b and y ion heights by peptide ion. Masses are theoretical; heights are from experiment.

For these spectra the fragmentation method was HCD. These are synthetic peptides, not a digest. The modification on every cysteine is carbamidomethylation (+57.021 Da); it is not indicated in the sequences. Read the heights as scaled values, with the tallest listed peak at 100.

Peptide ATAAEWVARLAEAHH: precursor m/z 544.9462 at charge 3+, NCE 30
173.092	35 (b2)
244.129	7 (b3)
315.166	4 (b4)
364.173	5 (y3)
417.222	3 (y7++)
444.209	1 (b5)
452.741	6 (y8++)
502.275	12 (y9++)
564.253	2 (y5)
595.315	37 (y10++)
659.836	42 (y11++)
677.337	3 (y6)
695.355	70 (y12++)
730.873	100 (y13++)
781.397	12 (y14++)
833.438	2 (y7)
904.475	3 (y8)
1003.543	1 (y9)

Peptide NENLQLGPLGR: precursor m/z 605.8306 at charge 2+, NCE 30
175.119	4 (y1)
232.140	14 (y2)
244.093	49 (b2)
358.136	31 (b3)
442.277	23 (y4)
471.220	19 (b4)
499.299	100 (y5)
599.278	5 (b5)
612.383	75 (y6)
712.362	4 (b6)
740.441	68 (y7)
853.525	35 (y8)
967.568	45 (y9)

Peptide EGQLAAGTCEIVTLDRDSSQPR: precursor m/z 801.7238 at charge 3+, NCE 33
175.119	7 (y1)
272.172	5 (y2)
315.130	32 (b3)
423.215	8 (y7++)
428.214	4 (b4)
499.251	4 (b5)
570.288	4 (b6)
574.294	20 (y5)
587.794	6 (y10++)
637.328	9 (y11++)
689.321	4 (y6)
693.870	7 (y12++)
758.392	6 (y13++)
838.407	12 (y14++)
845.422	9 (y7)
888.931	17 (y15++)
917.442	77 (y16++)
952.960	100 (y17++)
988.479	96 (y18++)
1045.021	34 (y19++)

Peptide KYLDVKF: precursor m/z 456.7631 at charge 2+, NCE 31
166.086	94 (y1)
292.166	24 (b2)
294.181	100 (y2)
393.250	47 (y3)
405.250	35 (b3)
508.277	24 (y4)
520.277	76 (b4)
619.345	71 (b5)
621.361	35 (y5)
747.440	24 (b6)
784.424	53 (y6)

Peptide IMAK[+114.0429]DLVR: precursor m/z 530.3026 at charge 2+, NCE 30
175.119	10 (y1)
245.132	18 (b2)
274.187	4 (y2)
316.169	3 (b3)
372.722	4 (y5++)
387.271	7 (y3)
408.240	18 (y6++)
473.761	32 (y7++)
502.298	19 (y4)
558.307	1 (b4)
673.334	2 (b5)
744.436	20 (y5)
786.418	1 (b6)
815.473	100 (y6)
885.486	1 (b7)
946.514	36 (y7)